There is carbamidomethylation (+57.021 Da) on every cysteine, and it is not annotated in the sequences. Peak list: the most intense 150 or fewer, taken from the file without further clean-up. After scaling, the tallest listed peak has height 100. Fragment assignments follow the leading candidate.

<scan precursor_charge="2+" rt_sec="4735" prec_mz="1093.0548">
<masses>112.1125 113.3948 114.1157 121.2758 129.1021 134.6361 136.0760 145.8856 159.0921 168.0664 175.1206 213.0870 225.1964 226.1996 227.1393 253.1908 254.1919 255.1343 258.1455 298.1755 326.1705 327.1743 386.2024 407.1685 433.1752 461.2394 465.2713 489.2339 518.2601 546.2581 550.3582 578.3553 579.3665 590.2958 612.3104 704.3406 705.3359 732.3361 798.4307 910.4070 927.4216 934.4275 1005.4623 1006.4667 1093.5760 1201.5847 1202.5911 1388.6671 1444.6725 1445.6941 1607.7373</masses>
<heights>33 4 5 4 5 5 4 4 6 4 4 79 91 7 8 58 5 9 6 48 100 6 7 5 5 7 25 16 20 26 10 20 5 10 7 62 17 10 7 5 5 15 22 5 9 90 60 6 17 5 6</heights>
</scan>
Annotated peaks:
112.1125 a1
129.1021 y1-18
136.0760 imm. Y
159.0921 imm. W
213.0870 internal PD
225.1964 a2
226.1996 a2+i
253.1908 b2
254.1919 b2+i
258.1455 y2-17
326.1705 internal LPD
327.1743 internal LPD+i
386.2024 y3-18
407.1685 internal YGW
465.2713 b4
489.2339 internal PDIY
546.2581 internal PDIYG
550.3582 a5
578.3553 b5
590.2958 y4
704.3406 y5
732.3361 internal PDIYGW
934.4275 y7
1005.4623 y8
1006.4667 y8+i
1201.5847 y10
1202.5911 y10+i
1444.6725 y12
1607.7373 y13
Candidate peptides:
#1 (+26)-LLPDIYGWPVATENWEQK (fairly high, 85%)
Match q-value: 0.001
From protein: Neprilysin (MME, P08473)
Location: 160-177
Observed mass: 2184.095 Da
Residues the ladder does not order: L1-L2, P3-D4, G7-W8, P9-V10, T12-E13, W15-K18

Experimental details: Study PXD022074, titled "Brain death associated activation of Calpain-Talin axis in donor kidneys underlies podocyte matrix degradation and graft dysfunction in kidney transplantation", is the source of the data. Origin (species): Homo sapiens. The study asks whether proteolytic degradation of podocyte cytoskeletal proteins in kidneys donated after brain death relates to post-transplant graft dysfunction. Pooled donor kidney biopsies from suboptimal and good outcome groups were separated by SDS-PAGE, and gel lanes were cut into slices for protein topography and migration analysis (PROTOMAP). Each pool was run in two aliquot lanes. Experimental condition: run type: fraction series; material: kidney cortex biopsy, pooled; fraction: gel slice 08. Proteolytic enzyme: trypsin. Spectra were acquired on Q Exactive HF.